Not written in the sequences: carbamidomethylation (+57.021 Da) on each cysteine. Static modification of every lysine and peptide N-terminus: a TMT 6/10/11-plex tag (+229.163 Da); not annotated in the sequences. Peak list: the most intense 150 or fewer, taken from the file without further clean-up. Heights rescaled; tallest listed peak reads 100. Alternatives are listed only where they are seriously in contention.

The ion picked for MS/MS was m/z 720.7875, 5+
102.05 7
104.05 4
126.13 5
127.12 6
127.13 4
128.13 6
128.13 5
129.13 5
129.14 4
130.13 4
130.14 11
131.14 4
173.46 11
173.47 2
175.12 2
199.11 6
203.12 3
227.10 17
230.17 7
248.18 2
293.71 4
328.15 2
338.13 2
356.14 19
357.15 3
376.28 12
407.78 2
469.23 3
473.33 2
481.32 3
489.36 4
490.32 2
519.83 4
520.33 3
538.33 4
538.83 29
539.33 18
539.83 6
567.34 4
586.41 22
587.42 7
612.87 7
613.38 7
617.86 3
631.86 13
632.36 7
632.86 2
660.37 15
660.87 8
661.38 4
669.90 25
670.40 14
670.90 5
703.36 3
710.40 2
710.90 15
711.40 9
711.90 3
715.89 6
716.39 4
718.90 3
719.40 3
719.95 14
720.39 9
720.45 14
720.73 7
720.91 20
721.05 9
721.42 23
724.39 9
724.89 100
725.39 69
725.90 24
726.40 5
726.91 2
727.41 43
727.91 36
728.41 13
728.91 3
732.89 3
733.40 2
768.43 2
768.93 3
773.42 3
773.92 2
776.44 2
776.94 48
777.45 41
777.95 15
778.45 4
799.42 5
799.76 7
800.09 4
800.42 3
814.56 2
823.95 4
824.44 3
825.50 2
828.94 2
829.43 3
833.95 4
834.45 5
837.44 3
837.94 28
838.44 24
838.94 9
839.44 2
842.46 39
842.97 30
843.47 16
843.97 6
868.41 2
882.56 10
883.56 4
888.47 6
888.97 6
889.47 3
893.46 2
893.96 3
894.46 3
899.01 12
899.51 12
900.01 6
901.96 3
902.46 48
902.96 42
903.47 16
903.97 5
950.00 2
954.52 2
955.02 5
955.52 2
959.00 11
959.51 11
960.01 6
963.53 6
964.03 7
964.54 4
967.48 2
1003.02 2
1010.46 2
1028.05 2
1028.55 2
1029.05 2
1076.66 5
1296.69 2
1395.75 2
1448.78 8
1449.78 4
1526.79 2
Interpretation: KLNFN[+0.9840]GEGEPEELMVDNWRPAQPLK (0.99)
Mods: deamidation on N5; Theoretical neutral mass: 3598.9062 Da; Precursor mass error: -1.4 ppm; Intensity explained: 83%; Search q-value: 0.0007; Protein match: Carbonic anhydrase 2 (CA2, P00918); Taxon: Homo sapiens; Observed mass: 3598.901 Da; Stretches of unproven order: K1-L2, P20-Q22
Peaks accounted for: b9++ at 724.89 | b9++ isotope at 725.39 | y11++ at 776.94 | b12++ at 902.46 | y10++ at 727.41 | b12++ isotope at 902.96 | y11++ isotope at 777.45 | y12++ at 842.46 | y10++ isotope at 727.91 | y12++ isotope at 842.97 | b5++ at 538.83 | b11++ at 837.94 | y9++ at 669.90 | b11++ isotope at 838.44 | b9++ 2nd isotope at 725.90 | y3 at 586.41 | int. EPE at 356.14 | b5++ isotope at 539.33 | int. EP at 227.10 | b12++ 2nd isotope at 903.47 | y12++ 2nd isotope at 843.47 | y11++ 2nd isotope at 777.95 | b8++ at 660.37 | y9++ isotope at 670.40 | y10++ 2nd isotope at 728.41 | b7++ at 631.86 | y13++ at 899.01 | y13++ isotope at 899.51 | y1 at 376.28 | b13++ isotope at 959.51 | b13++ at 959.00 | reporter ion at 130.14 | y6 at 882.56 | b11++ 2nd isotope at 838.94 | b8++ isotope at 660.87 | b9 at 1448.78 | tag ion at 230.17 | b7++ isotope at 632.36 | Imm-E at 102.05 | y14++ isotope at 964.03 | y8++ at 612.87 | y3 isotope at 587.42 | y8++ isotope at 613.38 | y14++ at 963.53 | y12++ 3rd isotope at 843.97 | int. EP-CO at 199.11 | reporter ion at 128.13 | reporter ion at 127.12 | b13++ 2nd isotope at 960.01 | b9-H2O++ at 715.89 | y13++ 2nd isotope at 900.01 | b5++ 2nd isotope at 539.83 | y9++ 2nd isotope at 670.90 | b12++ 3rd isotope at 903.97 | y12-NH3++ isotope at 834.45 | b9++ 3rd isotope at 726.40 | reporter ion at 129.13 | reporter ion at 128.13 | reporter ion at 126.13 | y14-NH3++ at 955.02 | b9 isotope at 1449.78 | y7++ at 519.83 | y3++ at 293.71 | Imm-M at 104.05 | reporter ion at 127.13 | y2 at 489.36 | reporter ion at 129.14 | y14++ 2nd isotope at 964.54 | reporter ion at 131.14 | y12-NH3++ at 833.95 | y11++ 3rd isotope at 778.45 | b8++ 2nd isotope at 661.38 | y6 isotope at 883.56 | b9-H2O++ isotope at 716.39 | reporter ion at 130.13 | b6++ at 567.34 | b12-H2O++ isotope at 893.96 | y10-NH3++ at 718.90 | y10++ 3rd isotope at 728.91 | b10++ at 773.42 | b12-H2O++ 2nd isotope at 894.46 | y7++ isotope at 520.33 | y10-NH3++ isotope at 719.40 | int. EPE isotope at 357.15 | b11-NH3++ at 829.43 | b4++ at 481.32 | y11-NH3++ isotope at 768.93 | int. PEEL at 469.23 | y15++ isotope at 1028.55 | y11-NH3++ at 768.43 | y23+++ at 967.48 | y15++ 2nd isotope at 1029.05 | b11++ 3rd isotope at 839.44 | b3 at 814.56 | y15++ at 1028.05 | b12-H2O++ at 893.46 | y14-NH3++ isotope at 955.52 | b3++ at 407.78 | b11-H2O++ at 828.94 | y14-H2O++ at 954.52 | int. EPE-H2O at 338.13 | b10++ isotope at 773.92 | b7++ 2nd isotope at 632.86 | b13-H2O++ at 950.00

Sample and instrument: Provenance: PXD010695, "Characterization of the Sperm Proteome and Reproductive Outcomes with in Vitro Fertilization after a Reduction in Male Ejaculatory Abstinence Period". The sample comes from Homo sapiens. Recorded for this sample: material: sperm from semen; clinical group: normal. The proteins underwent trypsin digestion. Acquisition: HCD on Orbitrap Fusion.